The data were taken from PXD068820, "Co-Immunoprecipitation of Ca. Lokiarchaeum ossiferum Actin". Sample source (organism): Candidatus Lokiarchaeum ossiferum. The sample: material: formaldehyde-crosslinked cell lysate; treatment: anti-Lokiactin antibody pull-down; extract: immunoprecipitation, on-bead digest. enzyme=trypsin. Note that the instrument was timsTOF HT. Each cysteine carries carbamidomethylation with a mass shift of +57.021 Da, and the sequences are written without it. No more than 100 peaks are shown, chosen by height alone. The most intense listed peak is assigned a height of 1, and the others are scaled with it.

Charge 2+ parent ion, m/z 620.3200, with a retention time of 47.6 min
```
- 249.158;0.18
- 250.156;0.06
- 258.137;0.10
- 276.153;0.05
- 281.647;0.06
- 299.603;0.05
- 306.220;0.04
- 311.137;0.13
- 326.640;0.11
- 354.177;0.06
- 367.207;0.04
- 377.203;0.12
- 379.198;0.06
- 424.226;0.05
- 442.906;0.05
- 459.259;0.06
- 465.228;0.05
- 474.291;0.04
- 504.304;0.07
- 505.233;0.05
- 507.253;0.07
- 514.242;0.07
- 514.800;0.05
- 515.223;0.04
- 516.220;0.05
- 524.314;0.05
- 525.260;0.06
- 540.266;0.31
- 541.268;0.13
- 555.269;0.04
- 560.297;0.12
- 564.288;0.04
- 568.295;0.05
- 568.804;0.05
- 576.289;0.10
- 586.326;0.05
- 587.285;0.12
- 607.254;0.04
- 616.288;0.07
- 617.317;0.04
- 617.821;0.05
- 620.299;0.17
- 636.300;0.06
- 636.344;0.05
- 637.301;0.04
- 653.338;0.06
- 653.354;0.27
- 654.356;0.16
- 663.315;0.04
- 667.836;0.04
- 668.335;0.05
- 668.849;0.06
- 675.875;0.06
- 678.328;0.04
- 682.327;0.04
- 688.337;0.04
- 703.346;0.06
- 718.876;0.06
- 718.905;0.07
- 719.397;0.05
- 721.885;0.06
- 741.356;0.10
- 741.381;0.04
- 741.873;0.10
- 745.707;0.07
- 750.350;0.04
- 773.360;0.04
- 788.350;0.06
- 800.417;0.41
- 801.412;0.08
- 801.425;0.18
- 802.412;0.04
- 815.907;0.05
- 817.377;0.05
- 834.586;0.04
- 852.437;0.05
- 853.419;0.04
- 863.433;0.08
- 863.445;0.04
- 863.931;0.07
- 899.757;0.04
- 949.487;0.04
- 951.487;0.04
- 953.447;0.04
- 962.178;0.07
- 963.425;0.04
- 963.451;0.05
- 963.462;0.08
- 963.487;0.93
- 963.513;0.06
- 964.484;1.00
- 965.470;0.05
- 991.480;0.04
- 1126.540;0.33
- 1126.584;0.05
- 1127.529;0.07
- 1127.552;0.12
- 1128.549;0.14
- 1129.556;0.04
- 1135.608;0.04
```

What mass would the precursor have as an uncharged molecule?
1238.625 Da. Working: subtract the proton mass 1.00728 from the m/z, then multiply by 2.

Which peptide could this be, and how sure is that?
IYYFLYTEK [confident, 99%]

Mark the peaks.
249.158 a(2); 276.153 y(2); 311.137 internal YF; 377.203 y(3); 424.226 internal YFL; 540.266 y(4); 541.268 y(4) M+1; 555.269 y(8)-17^2; 587.285 b(4); 653.354 y(5); 654.356 y(5) M+1; 800.417 y(6); 801.425 y(6) M+1; 863.433 b(6); 963.487 y(7); 964.484 b(7); 1126.540 y(8); 1127.552 y(8) M+1; 1128.549 y(8) M+2; 1129.556 y(8) M+3

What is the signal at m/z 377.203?
Peak at m/z 377.203, assigned y(3): the last 3 residues (TEK), charge 1+.